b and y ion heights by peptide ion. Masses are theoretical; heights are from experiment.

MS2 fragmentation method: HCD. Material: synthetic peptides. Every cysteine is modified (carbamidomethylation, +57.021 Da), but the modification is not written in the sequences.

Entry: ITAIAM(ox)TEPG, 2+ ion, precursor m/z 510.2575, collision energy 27
173.0921:100% = y2
215.1390:7% = b2
286.1761:3% = b3
399.2602:2% = b4
470.2973:3% = b5
617.3327:4% = b6
718.3804:3% = b7
734.3389:4% = y7
847.4230:5% = b8

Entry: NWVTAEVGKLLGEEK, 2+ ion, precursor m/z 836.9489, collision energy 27
147.1128:11% = y1
276.1554:16% = y2
301.1295:94% = b2
400.1979:71% = b3
405.1980:2% = y3
462.2195:27% = y4
501.2456:17% = b4
572.2827:5% = b5
575.3035:15% = y5
637.3535:21% = y12²⁺
686.8878:53% = y13²⁺
688.3876:14% = y6
701.3253:14% = b6
779.9274:17% = y14²⁺
800.3937:11% = b7
816.4825:9% = y7
873.5040:55% = y8
972.5724:32% = y9
1098.5942:9% = b10
1101.6150:30% = y10
1172.6521:36% = y11
1211.6783:11% = b11
1273.6998:100% = y12
1372.7682:38% = y13
1397.7423:7% = b13
1526.7849:6% = b14

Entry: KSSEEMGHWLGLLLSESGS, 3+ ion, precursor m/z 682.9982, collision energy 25
106.0499:23% = y1
163.0713:30% = y2
250.1034:27% = y3
379.1460:7% = y4
443.6898:3% = b8²⁺
466.1780:17% = y5
536.7295:9% = b9²⁺
561.2515:4% = b5
579.2620:8% = y6
593.2715:14% = b10²⁺
621.7822:11% = b11²⁺
678.3243:56% = b12²⁺
692.3461:4% = y7
734.8663:98% = b13²⁺
791.4083:100% = b14²⁺
834.9243:35% = b15²⁺
899.4456:42% = b16²⁺
942.9617:35% = b17²⁺
971.4724:14% = b18²⁺

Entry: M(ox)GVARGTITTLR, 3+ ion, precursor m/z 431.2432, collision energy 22
175.1190:4% = y1
205.0641:14% = b2
245.6528:16% = y4²⁺
266.1390:1% = b5²⁺
288.2030:8% = y2
302.1949:5% = y5²⁺
304.1326:14% = b3
345.1736:7% = b7²⁺
389.2507:22% = y3
401.7156:4% = b8²⁺
459.2800:7% = y8²⁺
490.2984:58% = y4
494.7986:94% = y9²⁺
544.3328:38% = y10²⁺
572.8435:100% = y11²⁺
588.2922:1% = b6
603.3824:8% = y5
689.3399:8% = b7
761.4516:1% = y7
802.4240:4% = b8

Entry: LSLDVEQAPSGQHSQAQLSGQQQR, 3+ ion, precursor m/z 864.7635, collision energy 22
175.1190:2% = y1
201.1234:10% = b2
303.1775:1% = y2
314.2074:1% = b3
352.1777:1% = y6²⁺
408.7198:1% = y7²⁺
429.2344:19% = b4
431.2361:2% = y3
472.7491:1% = y8²⁺
508.2676:1% = y9²⁺
528.3028:16% = b5
559.2947:1% = y4
572.2969:1% = y10²⁺
615.8129:1% = y11²⁺
616.3162:5% = y5
657.3454:8% = b6
681.8361:1% = b13²⁺
684.3423:3% = y12²⁺
703.3482:8% = y6
725.3521:5% = b14²⁺
748.3716:1% = y13²⁺
776.8824:4% = y14²⁺
785.4039:8% = b7
789.3813:2% = b15²⁺
816.4323:4% = y7
820.3984:4% = y15²⁺
824.8999:2% = b16²⁺
856.4411:16% = b8
868.9248:100% = y16²⁺
888.9292:3% = b17²⁺
904.4434:37% = y17²⁺
944.4908:2% = y8
945.4713:3% = b18²⁺
953.4938:1% = b9
968.4726:16% = y18²⁺
988.9872:1% = b19²⁺
1015.5280:3% = y9
1032.9939:29% = y19²⁺
1040.5259:1% = b10
1082.5281:9% = y20²⁺
1140.0416:10% = y21²⁺
1143.5865:1% = y10
1145.5565:1% = b22²⁺
1196.5836:3% = y22²⁺
1209.5858:1% = b23²⁺
1225.6060:1% = b12
1230.6185:1% = y11
1240.0996:2% = y23²⁺
1367.6775:1% = y12

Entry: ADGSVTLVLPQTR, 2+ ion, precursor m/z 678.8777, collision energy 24
175.1190:2% = y1
187.0713:3% = b2
244.0928:5% = b3
276.1666:1% = y2
331.1248:11% = b4
357.2189:1% = y6²⁺
404.2252:1% = y3
413.7609:1% = y7²⁺
430.1932:14% = b5
464.2847:1% = y8²⁺
501.2780:100% = y4
513.8190:1% = y9²⁺
531.2409:8% = b6
557.3350:3% = y10²⁺
585.8457:1% = y11²⁺
614.3621:86% = y5
643.3591:1% = y12²⁺
644.3250:16% = b7
713.4304:90% = y6
743.3934:13% = b8
826.5145:40% = y7
856.4775:9% = b9
927.5622:89% = y8
953.5302:1% = b10
1026.6306:12% = y9
1081.5887:1% = b11
1113.6626:1% = y10
1170.6841:2% = y11
1182.6365:1% = b12
1285.7111:1% = y12

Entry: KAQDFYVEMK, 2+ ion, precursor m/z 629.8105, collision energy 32
147.1128:60% = y1
200.1394:16% = b2
278.1533:100% = y2
328.1979:9% = b3
377.1819:2% = b6²⁺
407.1959:31% = y3
426.7162:1% = b7²⁺
443.2249:18% = b4
506.2643:28% = y4
590.2933:13% = b5
669.3276:22% = y5
753.3566:32% = b6
816.3961:33% = y6
852.4250:36% = b7
931.4230:37% = y7
981.4677:51% = b8
1059.4816:38% = y8
1112.5081:14% = b9
1130.5187:64% = y9

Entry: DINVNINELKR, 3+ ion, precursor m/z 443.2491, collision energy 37
175.1190:58% = y1
229.1183:22% = b2
303.2139:10% = y2
330.1954:4% = y5²⁺
343.1612:5% = b3
386.7374:10% = y6²⁺
416.2980:28% = y3
443.7589:4% = y7²⁺
545.3406:22% = y4
659.3835:100% = y5
669.3566:11% = b6
772.4676:43% = y6
886.5105:92% = y7

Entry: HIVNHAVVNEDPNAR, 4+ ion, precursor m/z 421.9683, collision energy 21
175.1190:1% = y1
229.1295:43% = y4²⁺
246.1561:4% = y2
251.1503:4% = b2
286.6430:3% = y5²⁺
301.1639:4% = b5²⁺
336.6824:17% = b6²⁺
360.1990:13% = y3
371.8648:4% = b10³⁺
386.2166:36% = b7²⁺
435.7509:24% = b8²⁺
457.2518:100% = y4
492.7723:50% = b9²⁺
557.2936:47% = b10²⁺
572.2787:6% = y5
601.3205:2% = b5
614.8071:18% = b11²⁺
672.3576:2% = b6
701.3213:1% = y6
771.4260:5% = b7
870.4944:3% = b8

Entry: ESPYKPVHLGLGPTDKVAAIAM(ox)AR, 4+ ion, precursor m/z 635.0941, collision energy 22
175.1190:7% = y1
217.0819:26% = b2
393.1915:9% = y3
409.7313:16% = y8²⁺
464.2286:37% = y4
469.7402:34% = b8²⁺
473.7787:15% = y9²⁺
526.2822:34% = b9²⁺
533.9678:11% = y16³⁺
554.7929:18% = b10²⁺
577.3126:57% = y5
579.6541:10% = y17³⁺
606.9965:58% = b17³⁺
611.3350:39% = b11²⁺
630.3425:100% = y12²⁺
639.8457:28% = b12²⁺
645.0278:14% = y19³⁺
648.3497:68% = y6
654.3546:41% = b19³⁺
658.8532:53% = y13²⁺
692.0493:18% = b20³⁺
715.3952:22% = y14²⁺
719.3868:78% = y7
743.9059:69% = y15²⁺
774.4315:58% = y22³⁺
796.4094:30% = b15²⁺
800.4480:26% = y16²⁺
860.4568:28% = b16²⁺

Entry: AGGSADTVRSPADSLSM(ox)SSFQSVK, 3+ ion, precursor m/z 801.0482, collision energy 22
147.1128:23% = y1
273.1194:11% = b4
333.2133:22% = y3
459.1834:11% = b6
508.7395:30% = y9²⁺
593.2784:17% = b13²⁺
608.3402:13% = y5
636.7944:37% = b14²⁺
693.3364:34% = b15²⁺
695.3723:14% = y6
736.8524:37% = b16²⁺
750.3560:15% = y14²⁺
782.4043:44% = y7
871.9225:31% = y16²⁺
902.4326:16% = b10
929.4397:43% = y8
971.9806:19% = y18²⁺
1016.4717:100% = y9
1029.4940:35% = y19²⁺
1034.9657:22% = b21²⁺
1065.0126:17% = y20²⁺
1385.6655:20% = b15

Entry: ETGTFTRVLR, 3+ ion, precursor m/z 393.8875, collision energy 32
175.1190:25% = y1
272.1899:3% = y4²⁺
288.2030:4% = y2
322.7137:19% = y5²⁺
387.2714:7% = y3
396.2480:49% = y6²⁺
446.7718:23% = y7²⁺
475.2825:100% = y8²⁺
525.8063:13% = y9²⁺

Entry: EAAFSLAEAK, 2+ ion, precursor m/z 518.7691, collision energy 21
147.1128:4% = y1
201.0870:15% = b2
218.1499:12% = y2
272.1241:10% = b3
309.6765:1% = y6²⁺
347.1925:10% = y3
383.2107:23% = y7²⁺
418.2296:30% = y4
418.7292:14% = y8²⁺
454.2478:2% = y9²⁺
506.2245:1% = b5
531.3137:28% = y5
618.3457:100% = y6
690.3457:1% = b7
765.4141:27% = y7
819.3883:1% = b8
836.4512:23% = y8
890.4254:1% = b9
907.4883:1% = y9